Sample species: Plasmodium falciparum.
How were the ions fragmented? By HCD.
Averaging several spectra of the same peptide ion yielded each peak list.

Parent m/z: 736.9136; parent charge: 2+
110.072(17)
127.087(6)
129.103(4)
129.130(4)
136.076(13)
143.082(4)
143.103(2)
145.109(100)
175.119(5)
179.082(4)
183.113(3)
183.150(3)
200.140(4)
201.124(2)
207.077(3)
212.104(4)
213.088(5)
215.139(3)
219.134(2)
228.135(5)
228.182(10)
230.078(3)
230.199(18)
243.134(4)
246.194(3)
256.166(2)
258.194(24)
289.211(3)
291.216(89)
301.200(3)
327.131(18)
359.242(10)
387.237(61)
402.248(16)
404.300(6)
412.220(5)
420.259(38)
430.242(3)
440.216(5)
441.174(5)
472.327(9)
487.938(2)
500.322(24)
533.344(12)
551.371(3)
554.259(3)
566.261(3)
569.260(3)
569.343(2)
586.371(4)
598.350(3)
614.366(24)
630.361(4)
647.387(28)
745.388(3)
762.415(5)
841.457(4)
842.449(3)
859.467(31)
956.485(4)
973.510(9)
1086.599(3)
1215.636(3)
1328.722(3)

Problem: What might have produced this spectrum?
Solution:
* [iTRAQ4plex]-IEINPDNIEK[iTRAQ4plex] - very high

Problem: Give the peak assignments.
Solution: 291.216 y1 | 420.259 y2 | 533.344 y3 | 647.387 y4 | 762.415 y5 | 859.467 y6 | 430.242 y6(2+) | 973.510 y7 | 1086.599 y8 | 1215.636 y9 | 258.194 b1 | 387.237 b2 | 500.322 b3 | 614.366 b4 | 402.248 y2-H2O | 630.361 y4-NH3 | 745.388 y5-NH3 | 841.457 y6-H2O | 842.449 y6-NH3 | 956.485 y7-NH3 | 230.199 a1 | 359.242 a2 | 472.327 a3 | 586.371 a4 | 200.140 IN-CO internal | 212.104 NP internal | 213.088 PD internal | 215.139 EI-CO internal | 228.135 IN internal | 230.078 DN internal | 243.134 EI internal | 327.131 NPD internal | 440.216 INPD internal | 441.174 NPDN internal | 569.260 PDNIE internal | 145.109 whole tag